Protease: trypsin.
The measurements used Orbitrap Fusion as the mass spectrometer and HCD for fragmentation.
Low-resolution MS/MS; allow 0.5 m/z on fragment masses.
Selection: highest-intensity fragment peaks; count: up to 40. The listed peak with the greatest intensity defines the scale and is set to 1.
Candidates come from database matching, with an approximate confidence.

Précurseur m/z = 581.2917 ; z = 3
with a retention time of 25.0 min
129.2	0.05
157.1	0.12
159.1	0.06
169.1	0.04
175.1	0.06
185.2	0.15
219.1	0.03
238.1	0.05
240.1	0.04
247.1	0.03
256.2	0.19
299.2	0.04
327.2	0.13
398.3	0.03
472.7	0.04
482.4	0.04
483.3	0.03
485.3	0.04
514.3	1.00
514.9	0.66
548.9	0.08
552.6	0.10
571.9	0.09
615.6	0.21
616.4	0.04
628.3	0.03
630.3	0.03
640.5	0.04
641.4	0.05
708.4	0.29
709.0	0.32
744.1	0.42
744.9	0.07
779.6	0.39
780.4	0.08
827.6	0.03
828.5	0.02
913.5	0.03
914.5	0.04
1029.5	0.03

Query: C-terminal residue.
Arginine (R)

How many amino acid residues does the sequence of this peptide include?
A total of 17 residues.

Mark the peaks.
- y1 +R, 175.1
- y6, 630.3
- y10^2, 514.3
- y11^2 +D, 571.9
- y12^2 +S, 615.6
- y13^2 +W, 708.4
- y14^2 +A, 744.1
- y15^2 +A, 779.6
- y16^3 +P, 552.6
- b2 +SP, 185.2
- b3 +A, 256.2
- b4 +A, 327.2
- y9-NH3, 913.5
- b3-H2O, 238.1
- a4, 299.2
- a5, 485.3
- a2 or y1-H2O, 157.1
- immonium W, 159.1

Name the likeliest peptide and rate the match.
SPAAWSDPGSRVPSATR 0.99

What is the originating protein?
Rho GTPase-activating protein 23 (Arhgap23, Q69ZH9), residues 221 to 237.

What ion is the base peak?
That's y10^2 at m/z 514.3, in other words the last 10 residues (PGSRVPSATR), charge 2+.

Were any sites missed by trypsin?
Missed sites: 1, after R11.

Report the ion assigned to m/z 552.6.
m/z 552.6 = y16^3; the last 16 residues (PAAWSDPGSRVPSATR), charge 3+.